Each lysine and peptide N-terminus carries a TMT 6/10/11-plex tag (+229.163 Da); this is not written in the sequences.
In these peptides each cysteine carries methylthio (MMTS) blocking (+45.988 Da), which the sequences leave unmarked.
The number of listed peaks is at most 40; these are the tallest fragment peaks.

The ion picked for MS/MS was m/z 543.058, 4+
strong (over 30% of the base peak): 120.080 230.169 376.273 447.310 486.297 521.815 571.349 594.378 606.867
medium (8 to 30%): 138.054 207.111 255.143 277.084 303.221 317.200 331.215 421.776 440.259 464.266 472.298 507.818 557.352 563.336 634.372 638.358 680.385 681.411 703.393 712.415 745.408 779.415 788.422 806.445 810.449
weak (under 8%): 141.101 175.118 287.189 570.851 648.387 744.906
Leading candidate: TPGKEAVAM[+15.9949]ESFAK
Match confidence: near certain
Monoisotopic mass: 2168.2120 Da
Precursor neutral mass: 2168.203 Da
Order taken from the database: P2-K4
Assignments: y1 at 376.273 | y2 at 447.310 | y3 at 594.378 | y4 at 681.411 | y5 at 810.449 | b1 at 331.215 | b4++ at 421.776 | b5++ at 486.297 | b6++ at 521.815 | b7++ at 571.349 | b8++ at 606.867 | b9++ at 680.385 | b10++ at 744.906 | b11++ at 788.422 | b11-H2O++ at 779.415 | a1 at 303.221 | M[+15.9949]E internal at 277.084 | PGKEA internal at 712.415 | Imm-F at 120.080 | tag ion at 230.169 | b10++ isotope at 745.408

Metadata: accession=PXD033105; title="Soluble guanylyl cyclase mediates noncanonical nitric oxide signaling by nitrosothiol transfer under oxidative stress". Organisms in this study: Mus musculus and Rattus norvegicus. Digestion was done with trypsin. Instrument = Q Exactive HF.